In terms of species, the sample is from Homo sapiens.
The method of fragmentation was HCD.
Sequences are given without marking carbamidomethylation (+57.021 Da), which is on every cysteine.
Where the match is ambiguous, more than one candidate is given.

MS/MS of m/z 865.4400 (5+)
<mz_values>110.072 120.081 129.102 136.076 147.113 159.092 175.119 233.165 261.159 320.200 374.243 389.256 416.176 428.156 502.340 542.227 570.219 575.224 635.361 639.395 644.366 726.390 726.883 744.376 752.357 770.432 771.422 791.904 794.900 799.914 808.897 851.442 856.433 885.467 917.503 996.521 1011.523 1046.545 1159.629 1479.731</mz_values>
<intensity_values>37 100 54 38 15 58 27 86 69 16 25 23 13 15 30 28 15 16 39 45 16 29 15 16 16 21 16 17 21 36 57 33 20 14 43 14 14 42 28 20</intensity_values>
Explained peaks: y1+ (175.119); y4+ (502.340); y5+ (639.395); y5++ (320.200); y6+ (770.432); y7+ (917.503); y8+ (1046.545); y9+ (1159.629); y10++ (644.366); y10-H2O++ (635.361); int(FI-CO) (233.165); int(FI) (261.159); int(FMH) (416.176); imm H (110.072); imm F (120.081); imm Y (136.076); imm W (159.092)
Assignment: YSWRNSKDGSWFIQSLCAMLKQYADKLEFMHILTR, good
Elemental formula: C196H296N52O53S3; Calculated mass: 4322.1227 Da; Error: +9.4 ppm; Bond coverage: 8 of 34; Source protein: Caspase-3 (CASP3, P42574); Location: 204-238; Protein's organism: Homo sapiens; Residues the ladder does not order: Y1-D25, I32-T34